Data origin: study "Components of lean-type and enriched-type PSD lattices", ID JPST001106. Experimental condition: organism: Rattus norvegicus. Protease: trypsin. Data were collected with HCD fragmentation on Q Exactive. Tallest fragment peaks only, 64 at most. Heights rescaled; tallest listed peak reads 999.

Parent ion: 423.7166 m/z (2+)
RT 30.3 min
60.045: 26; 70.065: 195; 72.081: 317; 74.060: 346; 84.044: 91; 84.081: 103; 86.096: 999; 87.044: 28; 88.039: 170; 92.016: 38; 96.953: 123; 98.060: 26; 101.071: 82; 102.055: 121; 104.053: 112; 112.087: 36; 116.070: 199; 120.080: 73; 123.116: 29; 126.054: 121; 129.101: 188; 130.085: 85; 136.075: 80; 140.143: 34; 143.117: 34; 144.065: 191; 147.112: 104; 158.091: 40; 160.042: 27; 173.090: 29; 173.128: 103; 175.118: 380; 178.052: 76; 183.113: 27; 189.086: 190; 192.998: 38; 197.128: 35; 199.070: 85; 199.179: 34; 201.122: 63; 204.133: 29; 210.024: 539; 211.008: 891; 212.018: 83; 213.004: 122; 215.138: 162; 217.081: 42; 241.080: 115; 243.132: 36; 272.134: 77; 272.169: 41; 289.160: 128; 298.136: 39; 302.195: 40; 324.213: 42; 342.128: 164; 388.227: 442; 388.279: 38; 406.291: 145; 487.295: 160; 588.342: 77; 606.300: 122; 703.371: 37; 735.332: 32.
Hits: {"[+42.0106]-TDTVVNR": "99%"}
Chemical formula: C34H59N11O14 | Monoisotopic mass: 845.4243 Da | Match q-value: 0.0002 | Neutral mass: 845.419 Da | Residues the ladder does not order: none
Assigned peaks: y1 (175.118); y2 (289.160); y3 (388.227); y4 (487.295); y5 (588.342); y6 (703.371); b1 (144.065); y1-NH3 (158.091); y2-NH3 (272.134); b2-H2O (241.080); b3-H2O (342.128); a1 (116.070); imm V (72.081); imm T (74.060); imm D (88.039); imm R-NH3 (112.087)